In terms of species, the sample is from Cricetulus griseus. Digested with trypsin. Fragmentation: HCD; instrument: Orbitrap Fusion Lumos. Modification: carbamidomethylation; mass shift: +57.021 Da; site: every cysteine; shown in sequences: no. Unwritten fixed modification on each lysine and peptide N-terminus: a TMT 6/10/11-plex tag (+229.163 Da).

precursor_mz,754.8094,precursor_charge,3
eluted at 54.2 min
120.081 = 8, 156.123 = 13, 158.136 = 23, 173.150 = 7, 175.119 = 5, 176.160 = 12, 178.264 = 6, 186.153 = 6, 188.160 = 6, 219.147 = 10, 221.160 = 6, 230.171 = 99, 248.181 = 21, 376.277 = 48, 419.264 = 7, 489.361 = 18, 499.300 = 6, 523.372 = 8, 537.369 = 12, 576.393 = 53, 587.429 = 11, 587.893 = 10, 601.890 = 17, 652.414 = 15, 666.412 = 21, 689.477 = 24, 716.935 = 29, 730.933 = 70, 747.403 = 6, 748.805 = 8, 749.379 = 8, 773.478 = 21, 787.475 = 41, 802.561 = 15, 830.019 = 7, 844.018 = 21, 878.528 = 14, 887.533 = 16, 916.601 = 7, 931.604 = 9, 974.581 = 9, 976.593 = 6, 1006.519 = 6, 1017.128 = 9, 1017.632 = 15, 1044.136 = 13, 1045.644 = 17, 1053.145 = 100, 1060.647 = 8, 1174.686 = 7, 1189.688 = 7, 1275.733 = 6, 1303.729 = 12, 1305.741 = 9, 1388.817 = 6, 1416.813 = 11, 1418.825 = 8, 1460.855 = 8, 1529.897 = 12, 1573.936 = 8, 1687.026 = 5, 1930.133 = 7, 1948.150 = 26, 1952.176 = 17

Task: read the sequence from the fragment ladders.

Precursor (3+) at m/z 754.8094: neutral mass 2261.406 Da.

With water plus a proton (19.018) as the starting point, the y ladder from the C-terminus reads:
y1 376.277: +357.259 = K(+229.16)
y2 489.361: +113.084 = L/I
y3 576.393: +87.032 = S
y4 689.477: +113.084 = L/I
y5 802.561: +113.084 = L/I
y6 931.604: +129.043 = E
y7 1060.647: +129.043 = E
y8 1189.688: +129.041 = E
Subtract the last y ion from the whole peptide (MH+): 1072.73 = unidentified residues

b ions in order from the N-terminus, measured from a proton (1.007):
b1 587.429: +586.422 = K(+229.16) with the terminal +229.16
b ion 1460.855: +873.426 = unidentified residues
b ion 1573.936: +113.081 = L/I
b ion 1687.026: +113.090 = L/I
Whole peptide (MH+, less water) minus the last b ion: 557.38 = unidentified residues

Given the precursor mass, the b ion at 587.429 and the y ion at 1189.688 break bonds that are 486.30 apart: a gap that may be E + K(+229.16) (this step gives no order)

So far the sequence reads K[486.30 Da]EEELLSLK, with masses in place of the unread parts. Mass does not tell L from I, so L stands for either.

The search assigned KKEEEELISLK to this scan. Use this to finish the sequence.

486.30 Da is K(tmt)E, whose residues add up to 486.300.
The whole peptide comes to 2261.402 Da, against 2261.406 measured.

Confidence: 99%
Assignments: 230.171 [intact tag]; 376.277 [y_1]; 489.361 [y_2]; 537.369 [b_3++]; 576.393 [y_3]; 587.429 [b_1]; 601.890 [b_4++]; 666.412 [b_5++]; 689.477 [y_4]; 730.933 [b_6++]; 748.805 [parent-H2O+++]; 787.475 [b_7++]; 802.561 [y_5]; 844.018 [b_8++]; 878.528 [b_9-H2O++]; 887.533 [b_9++]; 931.604 [y_6]; 1060.647 [y_7]; 1189.688 [y_8]; 1460.855 [b_6]; 1573.936 [b_7]; 1687.026 [b_8]